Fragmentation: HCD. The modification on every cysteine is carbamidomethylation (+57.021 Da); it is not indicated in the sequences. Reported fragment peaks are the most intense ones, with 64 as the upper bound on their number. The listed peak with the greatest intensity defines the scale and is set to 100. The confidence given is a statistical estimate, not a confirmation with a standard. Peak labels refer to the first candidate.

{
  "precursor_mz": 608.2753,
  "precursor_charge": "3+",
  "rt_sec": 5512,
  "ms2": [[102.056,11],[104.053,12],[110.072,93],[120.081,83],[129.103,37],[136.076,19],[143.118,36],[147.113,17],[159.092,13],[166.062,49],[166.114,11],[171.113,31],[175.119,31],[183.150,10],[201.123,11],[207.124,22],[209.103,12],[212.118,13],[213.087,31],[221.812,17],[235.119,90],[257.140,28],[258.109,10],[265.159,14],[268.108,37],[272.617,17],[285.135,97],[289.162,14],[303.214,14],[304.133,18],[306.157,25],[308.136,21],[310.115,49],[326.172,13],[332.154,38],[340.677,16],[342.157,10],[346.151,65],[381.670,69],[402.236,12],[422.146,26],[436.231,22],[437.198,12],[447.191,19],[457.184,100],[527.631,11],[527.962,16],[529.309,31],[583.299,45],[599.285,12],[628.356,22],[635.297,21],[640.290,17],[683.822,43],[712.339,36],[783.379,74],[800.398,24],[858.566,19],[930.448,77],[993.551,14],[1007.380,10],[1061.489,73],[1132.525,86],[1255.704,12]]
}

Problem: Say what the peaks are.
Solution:
- 175.119: y1 +R
- 289.162: y3 +GG
- 436.231: y4 +F
- 583.299: y5 +F
- 712.339: y6 +E
- 783.379: y7 +A
- 930.448: y8 +F
- 1061.489: y9 +M
- 1132.525: y10 +A
- 635.297: y11^2 +H
- 683.822: y12^2 +P
- 285.135: b2 +FH
- 342.157: b3 +G
- 457.184: b4 +D
- 346.151: b6^2 +PH
- 381.670: b7^2 +A
- 447.191: b8^2 +M
- 257.140: a2
- 207.124: PH-CO internal
- 209.103: HA internal
- 213.087: DP internal
- 235.119: PH internal
- 306.157: PHA internal
- 310.115: HGD internal
- 437.198: PHAM internal
- 102.056: imm. E
- 104.053: imm. M
- 110.072: imm. H
- 120.081: imm. F

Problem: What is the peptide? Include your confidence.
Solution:
  FHGDPHAMFAEFFGGR | secure, 99%